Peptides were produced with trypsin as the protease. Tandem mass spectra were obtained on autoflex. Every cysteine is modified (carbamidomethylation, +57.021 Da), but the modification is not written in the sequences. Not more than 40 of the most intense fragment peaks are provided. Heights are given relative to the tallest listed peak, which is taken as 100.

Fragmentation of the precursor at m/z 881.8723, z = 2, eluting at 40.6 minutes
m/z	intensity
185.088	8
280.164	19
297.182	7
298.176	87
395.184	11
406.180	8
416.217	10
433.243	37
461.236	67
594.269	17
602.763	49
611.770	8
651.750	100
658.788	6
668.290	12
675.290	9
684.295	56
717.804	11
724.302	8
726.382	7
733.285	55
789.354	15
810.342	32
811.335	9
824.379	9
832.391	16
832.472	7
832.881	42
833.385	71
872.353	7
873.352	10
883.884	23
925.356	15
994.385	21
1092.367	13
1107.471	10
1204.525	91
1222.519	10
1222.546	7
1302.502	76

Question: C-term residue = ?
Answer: Arginine, written R.

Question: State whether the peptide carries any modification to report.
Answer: Yes, it has phosphorylation on S7.

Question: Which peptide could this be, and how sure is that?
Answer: SPIYPLS[Phospho]DSETSACR, probability 99%

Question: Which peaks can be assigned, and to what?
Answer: 280.164 b3-18 | 298.176 b3 | 406.180 y3 | 433.243 a4 | 461.236 b4 | 594.269 y5 | 602.763 y11-98^2 | 651.750 y11^2 | 684.295 y12-98^2 | 733.285 y12^2 | 789.354 y14-98^2 | 810.342 y7 | 832.881 parent-98^2 | 833.385 parent-98^2 iso1 | 873.352 parent-17^2 | 925.356 y8 | 994.385 y9-98 | 1092.367 y9 | 1107.471 y10-98 | 1204.525 y11-98 | 1302.502 y11

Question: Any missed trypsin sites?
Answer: Missed cleavages: none.

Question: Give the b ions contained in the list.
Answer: b3 and b4.

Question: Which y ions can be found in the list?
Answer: y3, y5, y7, y8, y9, y11 and y12.